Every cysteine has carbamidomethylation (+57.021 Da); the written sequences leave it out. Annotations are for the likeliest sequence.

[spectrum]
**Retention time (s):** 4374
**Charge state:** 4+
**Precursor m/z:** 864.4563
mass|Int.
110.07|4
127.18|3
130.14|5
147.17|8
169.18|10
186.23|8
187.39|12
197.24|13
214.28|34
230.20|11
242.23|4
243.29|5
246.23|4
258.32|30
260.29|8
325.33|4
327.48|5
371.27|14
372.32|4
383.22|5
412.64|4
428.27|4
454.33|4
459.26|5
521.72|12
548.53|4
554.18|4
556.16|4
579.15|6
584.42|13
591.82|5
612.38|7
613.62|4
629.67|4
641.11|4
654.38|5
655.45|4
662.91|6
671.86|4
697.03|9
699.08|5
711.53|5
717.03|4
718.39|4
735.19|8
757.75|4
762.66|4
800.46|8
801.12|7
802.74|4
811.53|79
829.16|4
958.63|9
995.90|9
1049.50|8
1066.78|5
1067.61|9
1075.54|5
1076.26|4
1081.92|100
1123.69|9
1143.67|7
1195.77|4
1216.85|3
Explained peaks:
imm(H) 110.07
y1-NH3 130.14
y1 147.17
a2 186.23
b2-NH3 197.24
b2 214.28
y2-H2O 242.23
y2-NH3 243.29
y2 260.29
b4-NH3 454.33
y9^2 521.72
y5 584.42
b12^2 654.38
y20^3 or y7-NH3 811.53
y26^3 995.90
y20^2 1216.85
Candidate: VNPCIGGVILFHETLYQK[Carbamyl]ADDGRPFPQVIK [speculative, 35%]

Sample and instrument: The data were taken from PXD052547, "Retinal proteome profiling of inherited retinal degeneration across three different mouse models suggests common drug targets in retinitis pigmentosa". The sample under study is from Mus musculus. Experimental condition: material: retina; genotype: RhoP23H/WT heterozygous; health: retinitis pigmentosa model (autosomal dominant). The protein sample was treated with trypsin for digestion. Fragmentation by HCD; spectra measured on Orbitrap Fusion Lumos. Low-resolution MS/MS; allow 0.5 m/z on fragment masses.